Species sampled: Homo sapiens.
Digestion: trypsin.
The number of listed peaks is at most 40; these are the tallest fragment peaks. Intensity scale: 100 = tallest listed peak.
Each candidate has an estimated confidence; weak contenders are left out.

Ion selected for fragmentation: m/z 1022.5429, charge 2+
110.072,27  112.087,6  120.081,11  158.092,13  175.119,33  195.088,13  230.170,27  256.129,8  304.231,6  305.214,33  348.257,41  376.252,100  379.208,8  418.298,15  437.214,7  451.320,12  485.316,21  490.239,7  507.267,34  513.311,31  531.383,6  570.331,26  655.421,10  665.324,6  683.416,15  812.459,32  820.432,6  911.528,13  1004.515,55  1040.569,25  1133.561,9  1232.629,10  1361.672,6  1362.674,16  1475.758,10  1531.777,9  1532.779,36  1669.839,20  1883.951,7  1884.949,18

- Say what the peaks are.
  {"imm(H)": 110.072, "imm(R-NH3)": 112.087, "imm(F)": 120.081, "y1-NH3": 158.092, "y1": 175.119, "int(HG)": 195.088, "int(PSA)": 256.129, "intact tag": 305.214, "a1": 348.257, "b1": 376.252, "y3": 379.208, "int(HGLE)": 437.214, "a2": 485.316, "y4-NH3": 490.239, "y4": 507.267, "b2": 513.311, "b3": 570.331, "a4": 655.421, "b4": 683.416, "b5": 812.459, "y7": 820.432, "b6": 911.528, "y9": 1004.515, "b7": 1040.569, "y10": 1133.561, "y11": 1232.629, "y12": 1361.672, "y14": 1531.777}

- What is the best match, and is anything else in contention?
  [TMTpro]-AHGLEVEPSALEQGFR [99%]

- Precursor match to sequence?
  m/z calculated: 1022.5428. Resulting error: +0.1 ppm.

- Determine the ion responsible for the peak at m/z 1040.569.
  That peak, m/z 1040.569, is b7: the first 7 residues (AHGLEVE), charge 1+.